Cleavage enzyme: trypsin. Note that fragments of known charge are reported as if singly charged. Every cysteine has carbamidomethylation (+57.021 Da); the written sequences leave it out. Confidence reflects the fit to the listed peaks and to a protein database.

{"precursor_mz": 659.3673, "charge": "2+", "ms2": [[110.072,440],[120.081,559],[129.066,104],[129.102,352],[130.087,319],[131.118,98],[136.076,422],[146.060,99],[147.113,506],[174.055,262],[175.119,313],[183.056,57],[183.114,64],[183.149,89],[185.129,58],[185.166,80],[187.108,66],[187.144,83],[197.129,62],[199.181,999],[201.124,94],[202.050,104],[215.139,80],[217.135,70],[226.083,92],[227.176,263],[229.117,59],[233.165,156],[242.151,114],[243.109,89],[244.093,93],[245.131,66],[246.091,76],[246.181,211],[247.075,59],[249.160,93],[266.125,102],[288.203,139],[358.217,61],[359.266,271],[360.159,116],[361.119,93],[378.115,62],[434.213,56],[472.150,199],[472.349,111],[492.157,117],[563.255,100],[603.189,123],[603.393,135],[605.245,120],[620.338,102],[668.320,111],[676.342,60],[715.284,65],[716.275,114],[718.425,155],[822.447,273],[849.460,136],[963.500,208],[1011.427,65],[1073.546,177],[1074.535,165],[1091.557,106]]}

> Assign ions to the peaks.
a2 199.181
y1 147.113
y1-H2O 129.102
y1-NH3 130.087
y3 359.266
b2 227.176
y2 246.181
y8 963.500
y9-H2O 1073.546
y9-NH3 1074.535
y7 849.460
y5 603.393
internal NMDM 492.157
internal DMI 360.159
y4 472.349
y9 1091.557
internal NMD 361.119
internal MDM 378.115
internal MIL 358.217

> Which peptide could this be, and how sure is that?
LLQNMDMILVK (prob. 99%)